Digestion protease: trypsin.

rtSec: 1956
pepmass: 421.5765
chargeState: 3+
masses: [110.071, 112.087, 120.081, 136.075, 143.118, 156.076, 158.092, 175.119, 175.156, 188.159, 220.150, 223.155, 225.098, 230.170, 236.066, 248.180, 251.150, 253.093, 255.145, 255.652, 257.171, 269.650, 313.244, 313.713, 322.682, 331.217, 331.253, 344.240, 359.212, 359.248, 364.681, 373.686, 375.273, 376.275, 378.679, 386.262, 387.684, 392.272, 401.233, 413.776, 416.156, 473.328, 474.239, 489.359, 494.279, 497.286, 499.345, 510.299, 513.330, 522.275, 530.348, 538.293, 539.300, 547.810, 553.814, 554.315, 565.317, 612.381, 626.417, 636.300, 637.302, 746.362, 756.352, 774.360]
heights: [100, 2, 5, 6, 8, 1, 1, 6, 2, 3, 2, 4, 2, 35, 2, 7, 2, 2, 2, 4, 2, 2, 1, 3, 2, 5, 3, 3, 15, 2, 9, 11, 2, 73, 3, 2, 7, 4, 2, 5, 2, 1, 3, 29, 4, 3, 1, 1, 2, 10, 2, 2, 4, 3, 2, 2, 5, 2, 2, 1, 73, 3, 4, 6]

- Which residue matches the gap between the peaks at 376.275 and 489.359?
  It works out to 113.084, which fits leucine or isoleucine (L/I) (residue mass 113.084).

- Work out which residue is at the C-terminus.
  Lysine, symbol K.

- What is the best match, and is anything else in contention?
  (+229.16)-EPTC(+57.02)GLK(+229.16) (85%); or something else (15%)

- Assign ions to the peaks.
  376.275 (y1); 489.359 (y2); 359.212 (b1); 774.360 (b5); 359.248 (y1-NH3); 539.300 (b3-H2O); 756.352 (b5-H2O); 331.217 (a1); 230.170 (tag ion)

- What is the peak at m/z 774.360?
  You are looking at b5 at m/z 774.360, which corresponds to the first 5 residues (EPTCG), charge 1+.